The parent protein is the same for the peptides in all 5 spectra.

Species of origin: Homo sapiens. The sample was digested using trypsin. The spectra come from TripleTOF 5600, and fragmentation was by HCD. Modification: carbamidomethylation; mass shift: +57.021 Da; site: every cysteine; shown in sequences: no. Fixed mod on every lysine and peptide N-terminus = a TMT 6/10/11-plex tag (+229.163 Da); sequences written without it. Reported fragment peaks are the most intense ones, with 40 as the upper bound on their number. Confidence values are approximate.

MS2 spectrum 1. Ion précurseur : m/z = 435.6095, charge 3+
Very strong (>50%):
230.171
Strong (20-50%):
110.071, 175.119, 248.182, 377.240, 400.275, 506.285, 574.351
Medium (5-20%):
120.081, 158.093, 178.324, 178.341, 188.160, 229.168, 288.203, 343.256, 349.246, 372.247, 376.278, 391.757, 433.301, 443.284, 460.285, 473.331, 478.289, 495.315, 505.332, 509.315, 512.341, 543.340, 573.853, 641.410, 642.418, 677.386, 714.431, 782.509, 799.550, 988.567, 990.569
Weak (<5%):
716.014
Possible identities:
- FEPGKLR | 95%
Explained peaks:
* 120.081 = imm. F
* 158.093 = y1-NH3
* 175.119 = y1
* 230.171 = whole tag
* 288.203 = y2
* 349.246 = a1
* 377.240 = b1
* 391.757 = y5-NH3 2+
* 400.275 = y5 2+
* 478.289 = a2
* 506.285 = b2
* 509.315 = b5 2+
* 512.341 = PGK internal
* 782.509 = y5-NH3
* 799.550 = y5

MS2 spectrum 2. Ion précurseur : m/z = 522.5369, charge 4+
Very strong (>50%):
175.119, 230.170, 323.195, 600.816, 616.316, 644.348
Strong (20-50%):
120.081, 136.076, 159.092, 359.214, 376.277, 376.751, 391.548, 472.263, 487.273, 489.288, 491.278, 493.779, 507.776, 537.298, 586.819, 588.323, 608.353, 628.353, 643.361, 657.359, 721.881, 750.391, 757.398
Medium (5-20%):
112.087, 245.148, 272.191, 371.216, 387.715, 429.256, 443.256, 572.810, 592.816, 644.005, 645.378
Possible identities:
- EQELREWIEGVTGRR | 99%
Explained peaks:
* 112.087 = imm. R-NH3
* 159.092 = imm. W
* 175.119 = y1
* 230.170 = whole tag
* 245.148 = y4 2+
* 323.195 = y6 2+
* 359.214 = b1
* 371.216 = y3-NH3
* 387.715 = y7 2+
* 443.256 = b5 2+
* 472.263 = y4-NH3
* 487.273 = b2
* 489.288 = y4
* 491.278 = y12 3+
* 507.776 = b6 2+
* 537.298 = y9 2+
* 588.323 = a3
* 592.816 = y10-H2O 2+
* 600.816 = b7 2+
* 616.316 = b3
* 628.353 = y6-NH3
* 645.378 = y6
* 657.359 = b8 2+
* 721.881 = b9 2+
* 750.391 = b10 2+
* 757.398 = y7-NH3

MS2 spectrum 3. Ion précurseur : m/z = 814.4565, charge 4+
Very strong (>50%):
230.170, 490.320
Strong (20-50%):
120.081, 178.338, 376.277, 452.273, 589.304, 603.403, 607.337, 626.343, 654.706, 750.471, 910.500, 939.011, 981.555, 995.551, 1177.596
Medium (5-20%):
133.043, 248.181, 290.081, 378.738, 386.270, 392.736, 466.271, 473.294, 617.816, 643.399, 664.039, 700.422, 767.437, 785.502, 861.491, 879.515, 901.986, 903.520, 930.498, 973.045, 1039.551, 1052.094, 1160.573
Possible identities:
- RIGNNFMDGLKDGIILCEFINK | 99%
Explained peaks:
* 120.081 = imm. F
* 133.043 = imm. C(cam)
* 230.170 = whole tag
* 290.081 = CE internal
* 376.277 = y1
* 386.270 = b1
* 392.736 = b5 2+
* 466.271 = b6 2+
* 473.294 = y2-NH3
* 490.320 = y2
* 589.304 = b8 2+
* 603.403 = y3
* 607.337 = b12 3+
* 617.816 = b9 2+
* 626.343 = b13 3+
* 643.399 = DGLK internal
* 664.039 = b14 3+
* 750.471 = y4
* 767.437 = b5-NH3
* 879.515 = y5
* 901.986 = b12-NH3 2+
* 910.500 = b12 2+
* 930.498 = b13-NH3 2+
* 939.011 = b13 2+
* 995.551 = b14 2+
* 1039.551 = y6
* 1052.094 = b15 2+
* 1160.573 = b8-NH3
* 1177.596 = b8

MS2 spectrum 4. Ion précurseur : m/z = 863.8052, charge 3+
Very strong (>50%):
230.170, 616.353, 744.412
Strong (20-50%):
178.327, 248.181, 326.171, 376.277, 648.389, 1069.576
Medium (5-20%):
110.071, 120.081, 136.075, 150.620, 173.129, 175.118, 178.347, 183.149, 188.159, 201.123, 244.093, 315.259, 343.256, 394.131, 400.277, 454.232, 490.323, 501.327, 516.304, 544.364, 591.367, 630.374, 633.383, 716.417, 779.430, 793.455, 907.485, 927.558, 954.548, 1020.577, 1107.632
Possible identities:
- LGTDQPLDQATISLQMGTNK | 99%
Explained peaks:
* 173.129 = IS-CO internal
* 201.123 = IS internal
* 230.170 = whole tag
* 244.093 = DQ internal
* 315.259 = a1
* 326.171 = PLD internal
* 343.256 = b1
* 376.277 = y1
* 400.277 = b2
* 454.232 = DQPL internal
* 490.323 = y2
* 501.327 = b3
* 591.367 = y3
* 616.353 = b4
* 630.374 = y4-H2O
* 648.389 = y4
* 716.417 = a5
* 744.412 = b5
* 779.430 = y5
* 907.485 = y6
* 954.548 = b7
* 1020.577 = y7
* 1069.576 = b8

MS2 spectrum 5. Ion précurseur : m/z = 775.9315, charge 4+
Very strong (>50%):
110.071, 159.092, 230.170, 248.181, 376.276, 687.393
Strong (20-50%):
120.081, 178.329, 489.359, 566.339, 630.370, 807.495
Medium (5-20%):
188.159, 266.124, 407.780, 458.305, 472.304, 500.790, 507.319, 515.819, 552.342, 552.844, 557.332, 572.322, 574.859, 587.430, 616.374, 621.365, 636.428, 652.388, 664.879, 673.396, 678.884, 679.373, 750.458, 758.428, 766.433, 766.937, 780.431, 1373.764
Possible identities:
- KINESTQNWHQLENIGNFIK | 99%
Explained peaks:
* 110.071 = imm. H
* 120.081 = imm. F
* 159.092 = imm. W
* 230.170 = whole tag
* 266.124 = HQ internal
* 376.276 = y1
* 407.780 = b3 2+
* 472.304 = b4 2+
* 489.359 = y2
* 515.819 = b5 2+
* 557.332 = b6-H2O 2+
* 566.339 = b6 2+
* 587.430 = b1
* 621.365 = b7-H2O 2+
* 630.370 = b7 2+
* 636.428 = y3
* 678.884 = b8-NH3 2+
* 687.393 = b8 2+
* 780.431 = b9 2+
* 807.495 = y5
* 1373.764 = b8

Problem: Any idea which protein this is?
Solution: Calponin-1 (CNN1, P51911).

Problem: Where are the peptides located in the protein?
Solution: EQELREWIEGVTGRR (31-45), RIGNNFMDGLKDGIILCEFINK (45-66), KINESTQNWHQLENIGNFIK (74-93), FEPGKLR (152-158), LGTDQPLDQATISLQMGTNK (193-212).

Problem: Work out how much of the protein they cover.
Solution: The peptides include 83 of the 297 residues of the protein (28%).